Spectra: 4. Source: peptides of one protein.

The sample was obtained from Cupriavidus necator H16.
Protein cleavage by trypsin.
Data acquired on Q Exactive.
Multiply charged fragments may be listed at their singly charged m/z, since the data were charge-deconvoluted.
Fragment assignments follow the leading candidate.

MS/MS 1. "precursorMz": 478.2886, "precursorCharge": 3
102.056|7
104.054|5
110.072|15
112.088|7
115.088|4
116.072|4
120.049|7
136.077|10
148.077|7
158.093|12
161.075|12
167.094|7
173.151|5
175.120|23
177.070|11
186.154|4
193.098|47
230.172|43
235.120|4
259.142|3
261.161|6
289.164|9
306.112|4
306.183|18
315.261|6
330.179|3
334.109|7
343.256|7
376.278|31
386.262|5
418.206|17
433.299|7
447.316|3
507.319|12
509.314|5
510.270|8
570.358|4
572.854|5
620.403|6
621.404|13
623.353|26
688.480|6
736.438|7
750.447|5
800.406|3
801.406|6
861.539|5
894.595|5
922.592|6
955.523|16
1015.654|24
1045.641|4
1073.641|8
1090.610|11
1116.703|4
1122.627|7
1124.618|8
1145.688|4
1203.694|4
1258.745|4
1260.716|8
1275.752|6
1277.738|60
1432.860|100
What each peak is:
- 1432.860: prec
- 230.172: cleaved tag
- 1015.654: b5
- 175.120: y1
- 418.206: y4
- 158.093: y1-NH3
- 1090.610: y8
- 289.164: y3
- 102.056: imm(E)
- 343.256: b1
- 112.088: imm(R-NH3)
- 315.261: a1
- 572.854: b6++
- 1258.745: b8
Likeliest peptide: (tmt)-ILSK(tmt)DEGGR
Est. probability: 95%

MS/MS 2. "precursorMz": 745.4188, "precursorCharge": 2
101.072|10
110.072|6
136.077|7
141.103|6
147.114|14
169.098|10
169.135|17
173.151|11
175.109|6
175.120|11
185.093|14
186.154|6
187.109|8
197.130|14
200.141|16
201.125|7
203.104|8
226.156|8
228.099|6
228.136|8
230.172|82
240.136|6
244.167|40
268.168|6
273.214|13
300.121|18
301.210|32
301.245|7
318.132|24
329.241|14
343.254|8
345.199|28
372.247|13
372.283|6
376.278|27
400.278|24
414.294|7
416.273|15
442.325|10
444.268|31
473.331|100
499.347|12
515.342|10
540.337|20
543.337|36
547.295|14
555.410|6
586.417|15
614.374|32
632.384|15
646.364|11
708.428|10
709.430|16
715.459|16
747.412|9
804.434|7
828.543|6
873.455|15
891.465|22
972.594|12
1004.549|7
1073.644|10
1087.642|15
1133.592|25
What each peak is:
- 473.331: y2
- 230.172: cleaved tag
- 376.278: y1
- 318.132: b3
- 300.121: b3-H2O
- 715.459: y4
- 586.417: y3
- 185.093: b2-H2O
- 972.594: y7
- 1073.644: y8
- 203.104: b2
- 828.543: y5
- 175.109: a2
Likeliest peptide: TTDVTGSIELPK(tmt)
Est. probability: 99%

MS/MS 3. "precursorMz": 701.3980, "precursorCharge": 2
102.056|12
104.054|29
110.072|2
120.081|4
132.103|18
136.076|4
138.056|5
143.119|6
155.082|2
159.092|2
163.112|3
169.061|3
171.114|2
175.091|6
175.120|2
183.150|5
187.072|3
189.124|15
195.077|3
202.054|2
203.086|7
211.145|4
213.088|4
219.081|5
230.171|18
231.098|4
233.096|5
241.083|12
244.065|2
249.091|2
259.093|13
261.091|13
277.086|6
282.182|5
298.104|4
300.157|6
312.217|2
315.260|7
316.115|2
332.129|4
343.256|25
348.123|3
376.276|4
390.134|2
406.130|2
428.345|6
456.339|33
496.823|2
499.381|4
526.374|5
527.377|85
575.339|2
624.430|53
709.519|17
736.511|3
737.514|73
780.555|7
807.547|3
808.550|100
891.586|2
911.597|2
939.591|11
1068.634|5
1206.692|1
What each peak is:
- 808.550: b6
- 527.377: b3
- 737.514: b5
- 624.430: b4
- 456.339: b2
- 104.054: imm(M)
- 343.256: b1
- 230.171: cleaved tag
- 132.103: y1
- 709.519: a5
- 189.124: y2
- 259.093: internal EE
- 241.083: internal EE-H2O
- 102.056: imm(E)
- 315.260: a1
- 780.555: a6
- 277.086: internal M(ox)E
- 428.345: a2
- 300.157: y3-H2O
- 219.081: internal AM(ox)
- 282.182: internal IAP
- 183.150: internal PI-CO
- 231.098: internal EE-CO
- 298.104: internal EEG-H2O
- 499.381: a3
- 211.145: internal PI
- 187.072: internal EG
- 348.123: internal AM(ox)E
- 169.061: internal EG-H2O
- 316.115: internal EEG
- 891.586: b7-CH4SO
- 249.091: internal M(ox)E-CO
- 171.114: y2-H2O
- 406.130: internal M(ox)EE
- 1206.692: b10-CH4SO
Likeliest peptide: (tmt)-LIAPIAM(ox)EEGL
Est. probability: 99%

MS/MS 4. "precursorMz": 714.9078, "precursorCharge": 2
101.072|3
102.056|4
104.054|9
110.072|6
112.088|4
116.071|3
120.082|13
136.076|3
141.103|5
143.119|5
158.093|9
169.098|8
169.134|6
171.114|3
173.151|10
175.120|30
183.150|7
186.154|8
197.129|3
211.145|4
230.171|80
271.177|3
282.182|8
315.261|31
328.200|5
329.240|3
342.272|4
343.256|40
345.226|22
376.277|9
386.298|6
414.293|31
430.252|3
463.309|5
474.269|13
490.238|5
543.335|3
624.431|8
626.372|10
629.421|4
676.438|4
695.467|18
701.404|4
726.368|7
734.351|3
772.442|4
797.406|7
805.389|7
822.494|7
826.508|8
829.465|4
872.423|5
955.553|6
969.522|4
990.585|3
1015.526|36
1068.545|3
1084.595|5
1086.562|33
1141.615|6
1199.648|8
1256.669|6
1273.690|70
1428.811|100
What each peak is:
- 1428.811: prec
- 230.171: cleaved tag
- 343.256: b1
- 1015.526: y9
- 1086.562: y10
- 315.261: a1
- 414.293: b2
- 175.120: y1
- 345.226: y3
- 695.467: b5
- 474.269: y4
- 158.093: y1-NH3
- 104.054: imm(M)
- 624.431: b4
- 169.098: internal AP
- 826.508: b6
- 282.182: internal API
- 805.389: y7
- 183.150: internal PI-CO
- 955.553: b7
- 386.298: a2
- 1141.615: b9
- 141.103: internal AP-CO
- 1084.595: b8
- 143.119: internal GL-CO
- 328.200: y3-NH3
- 102.056: imm(E)
- 112.088: imm(R-NH3)
- 211.145: internal PI
- 271.177: y2-NH3
- 734.351: y6
- 1068.545: y10-H2O
- 171.114: internal GL
Likeliest peptide: (tmt)-IAPIAMEEGLR
Est. probability: 99%

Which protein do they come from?
Elongation factor Tu (tuf1, Q0K5Z9).

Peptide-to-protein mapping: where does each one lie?
ILSKDEGGR (313-321), TTDVTGSIELPK (337-348), LIAPIAMEEGL (365-375), IAPIAMEEGLR (366-376).

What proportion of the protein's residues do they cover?
8% of the sequence (33 out of 396 residues).